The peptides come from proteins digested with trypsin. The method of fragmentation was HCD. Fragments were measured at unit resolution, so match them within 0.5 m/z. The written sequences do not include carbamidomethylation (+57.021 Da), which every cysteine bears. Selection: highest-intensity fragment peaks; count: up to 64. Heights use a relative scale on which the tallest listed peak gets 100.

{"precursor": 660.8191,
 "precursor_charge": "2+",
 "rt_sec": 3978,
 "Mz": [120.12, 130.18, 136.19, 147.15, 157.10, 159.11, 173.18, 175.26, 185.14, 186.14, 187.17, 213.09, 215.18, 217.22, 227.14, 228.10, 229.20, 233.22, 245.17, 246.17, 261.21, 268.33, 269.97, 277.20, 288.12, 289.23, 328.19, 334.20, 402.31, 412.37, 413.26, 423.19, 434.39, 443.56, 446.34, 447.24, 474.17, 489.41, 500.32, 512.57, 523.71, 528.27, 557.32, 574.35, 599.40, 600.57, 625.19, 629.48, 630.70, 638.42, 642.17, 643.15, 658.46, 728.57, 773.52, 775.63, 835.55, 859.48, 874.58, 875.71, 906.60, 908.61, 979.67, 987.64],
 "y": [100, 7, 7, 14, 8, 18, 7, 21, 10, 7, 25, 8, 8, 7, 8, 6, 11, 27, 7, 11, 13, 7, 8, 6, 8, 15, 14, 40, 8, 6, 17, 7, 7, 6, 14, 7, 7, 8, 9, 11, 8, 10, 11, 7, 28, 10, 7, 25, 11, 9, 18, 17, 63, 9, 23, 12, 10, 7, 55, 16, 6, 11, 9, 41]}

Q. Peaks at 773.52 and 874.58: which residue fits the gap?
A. The residue mass of threonine (T) is 101.05, which matches the gap of 101.06.

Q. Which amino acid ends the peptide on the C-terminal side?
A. That is lysine (K).

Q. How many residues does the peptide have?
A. It has 12 residues.

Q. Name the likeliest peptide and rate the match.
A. DAFLTDPDEAVK, 99%

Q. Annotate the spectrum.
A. {"120.12": "imm(F)", "130.18": "y1-NH3", "147.15": "y1", "159.11": "a2", "187.17": "b2", "229.20": "y2-NH3", "246.17": "y2", "334.20": "b3", "446.34": "y4", "658.46": "y6", "773.52": "y7", "874.58": "y8", "875.71": "y8 M+1", "987.64": "y9"}

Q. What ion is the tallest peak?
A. m/z 120.12 is identified as imm(F), representing the immonium ion of phenylalanine.

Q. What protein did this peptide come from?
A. Fructose-bisphosphate aldolase (DR_1589, Q9RU07), residues 149 to 160.

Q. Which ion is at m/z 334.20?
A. m/z 334.20 is due to b3, that is, the first 3 residues (DAF), charge 1+.

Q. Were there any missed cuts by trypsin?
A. Missed cleavages: none.